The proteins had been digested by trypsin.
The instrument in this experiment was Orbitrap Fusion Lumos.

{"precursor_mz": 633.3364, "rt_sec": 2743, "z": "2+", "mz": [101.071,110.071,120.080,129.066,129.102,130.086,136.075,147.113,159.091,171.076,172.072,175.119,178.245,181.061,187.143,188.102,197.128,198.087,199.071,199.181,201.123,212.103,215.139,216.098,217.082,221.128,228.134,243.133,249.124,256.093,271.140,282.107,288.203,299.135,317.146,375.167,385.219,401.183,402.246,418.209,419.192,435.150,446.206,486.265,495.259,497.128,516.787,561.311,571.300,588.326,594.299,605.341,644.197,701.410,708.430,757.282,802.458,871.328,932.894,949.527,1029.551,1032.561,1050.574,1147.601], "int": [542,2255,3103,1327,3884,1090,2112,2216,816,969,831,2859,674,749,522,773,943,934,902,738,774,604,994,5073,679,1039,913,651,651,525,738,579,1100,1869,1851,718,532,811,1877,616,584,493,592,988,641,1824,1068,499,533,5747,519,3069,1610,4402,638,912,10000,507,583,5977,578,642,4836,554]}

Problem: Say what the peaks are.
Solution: 120.080 immonium F; 159.091 immonium W; 175.119 y1; 187.143 internal-TL-CO; 188.102 a2; 197.128 internal-TL-H2O; 198.087 b2-H2O; 199.071 b2-NH3; 215.139 internal-TL; 216.098 b2; 221.128 internal-TF-CO; 228.134 internal-NL; 249.124 internal-TF; 288.203 y2; 299.135 b3-H2O; 317.146 b3; 385.219 y3-NH3; 402.246 y3; 446.206 b4-H2O; 516.787 y8-H2O++; 571.300 y4-NH3; 588.326 y4; 701.410 y5; 802.458 y6; 949.527 y7; 1032.561 y8-H2O; 1050.574 y8; 1147.601 y9-NH3

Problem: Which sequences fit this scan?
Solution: TNTFTLWNLR - 0.99

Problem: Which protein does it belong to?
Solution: TonB-dependent receptor (PI172_0148, A0AAD1BGT9), residues 760 to 769.

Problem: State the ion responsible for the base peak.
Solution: You are looking at y6 at m/z 802.458, which corresponds to the last 6 residues (TLWNLR), charge 1+.

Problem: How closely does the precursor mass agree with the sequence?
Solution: Taking 633.3355 as the calculated m/z, the error equals +1.4 ppm.